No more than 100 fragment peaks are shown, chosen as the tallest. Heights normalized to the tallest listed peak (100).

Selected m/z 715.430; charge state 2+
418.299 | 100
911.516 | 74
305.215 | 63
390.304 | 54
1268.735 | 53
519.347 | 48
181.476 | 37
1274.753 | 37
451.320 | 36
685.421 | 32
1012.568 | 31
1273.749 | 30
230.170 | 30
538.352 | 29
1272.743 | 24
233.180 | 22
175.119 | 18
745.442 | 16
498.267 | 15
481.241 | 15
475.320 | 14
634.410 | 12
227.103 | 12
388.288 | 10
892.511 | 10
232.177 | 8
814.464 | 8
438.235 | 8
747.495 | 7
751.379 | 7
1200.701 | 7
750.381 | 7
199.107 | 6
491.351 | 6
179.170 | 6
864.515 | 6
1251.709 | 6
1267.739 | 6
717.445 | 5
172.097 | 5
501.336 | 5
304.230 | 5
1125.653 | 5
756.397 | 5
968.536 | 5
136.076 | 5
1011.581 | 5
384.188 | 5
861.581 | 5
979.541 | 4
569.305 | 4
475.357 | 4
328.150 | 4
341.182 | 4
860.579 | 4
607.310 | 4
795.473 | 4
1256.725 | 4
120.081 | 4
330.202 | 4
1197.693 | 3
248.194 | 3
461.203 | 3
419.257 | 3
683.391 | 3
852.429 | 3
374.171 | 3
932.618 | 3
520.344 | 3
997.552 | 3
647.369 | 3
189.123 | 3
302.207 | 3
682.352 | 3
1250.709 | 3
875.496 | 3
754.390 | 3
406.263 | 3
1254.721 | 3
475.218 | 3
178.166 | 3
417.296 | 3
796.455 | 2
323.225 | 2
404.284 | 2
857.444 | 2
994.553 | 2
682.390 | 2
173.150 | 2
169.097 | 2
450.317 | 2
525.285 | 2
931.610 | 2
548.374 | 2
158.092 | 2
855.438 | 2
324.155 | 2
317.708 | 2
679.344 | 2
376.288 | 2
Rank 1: [+304.2071]-ITPEFSK[+304.2071] (99%)
Modifications: a TMTpro tag on the N-terminus and a TMTpro tag on K7; Intensity explained: 52%
Peak labels:
120.081 imm F
199.107 internal TP
227.103 internal PE
305.215 intact tag
328.150 internal TPE
374.171 internal PEF
390.304 a1
418.299 b1
451.320 y1
461.203 internal PEFS
475.218 internal TPEF
491.351 a2
498.267 y6-17^2
501.336 b2-18
519.347 b2
520.344 y2-18
538.352 y2
685.421 y3
717.445 a4
745.442 b4
796.455 y4-18
814.464 y4
864.515 a5
892.511 b5
911.516 y5
979.541 b6
994.553 y6-18
1012.568 y6

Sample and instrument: The study's record names Homo sapiens and Mus musculus. Sample conditions: run type: fraction series; material: hippocampus; tmt channels: wild type and Crbn knockout mice (4 each); fraction: 14. The peptides result from digestion with trypsin. Peptides were fragmented with HCD and the spectra were recorded on Orbitrap Eclipse.